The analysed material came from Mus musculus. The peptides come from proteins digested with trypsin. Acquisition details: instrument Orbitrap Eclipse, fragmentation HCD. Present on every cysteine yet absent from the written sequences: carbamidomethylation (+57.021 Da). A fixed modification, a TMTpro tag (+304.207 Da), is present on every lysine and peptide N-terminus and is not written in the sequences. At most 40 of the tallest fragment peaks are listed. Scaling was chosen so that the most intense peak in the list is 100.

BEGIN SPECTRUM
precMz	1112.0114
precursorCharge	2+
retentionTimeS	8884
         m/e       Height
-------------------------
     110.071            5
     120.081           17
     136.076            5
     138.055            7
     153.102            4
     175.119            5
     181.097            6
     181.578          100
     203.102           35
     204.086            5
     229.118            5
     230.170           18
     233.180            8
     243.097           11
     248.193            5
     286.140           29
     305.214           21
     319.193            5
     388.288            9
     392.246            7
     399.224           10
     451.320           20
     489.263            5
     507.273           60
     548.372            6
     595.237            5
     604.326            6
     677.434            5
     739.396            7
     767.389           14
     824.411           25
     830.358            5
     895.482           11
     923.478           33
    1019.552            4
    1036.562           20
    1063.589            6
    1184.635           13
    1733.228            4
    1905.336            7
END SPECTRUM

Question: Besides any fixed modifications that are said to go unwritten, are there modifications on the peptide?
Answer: Yes. The peptide carries the following: phosphorylation on T15.

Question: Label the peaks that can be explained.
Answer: immonium F = 120.081, immonium Y = 136.076, y(2) = 203.102, int(DL) = 229.118, y(3)-H3PO4 = 286.140, whole tag = 305.214, b(1) = 392.246, y(4)-H3PO4 = 399.224, b(2)-H2O = 489.263, b(2) = 507.273, b(3) = 604.326, a(4) = 739.396, b(4) = 767.389, b(5) = 824.411, a(6) = 895.482, b(6) = 923.478, b(7) = 1036.562

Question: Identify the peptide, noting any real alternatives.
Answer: SDPYGVIFQNGEDLT[Phospho]PS
Confidence: high, 99%

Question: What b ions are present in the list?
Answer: b1, b2, b3, b4, b5, b6 and b7.

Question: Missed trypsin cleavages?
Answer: No.

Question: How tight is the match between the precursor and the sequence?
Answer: Computed m/z 1112.0125, giving -1.0 ppm error.

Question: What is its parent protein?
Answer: Ras and Rab interactor 2 (Rin2, Q9D684), residues 887 to 903.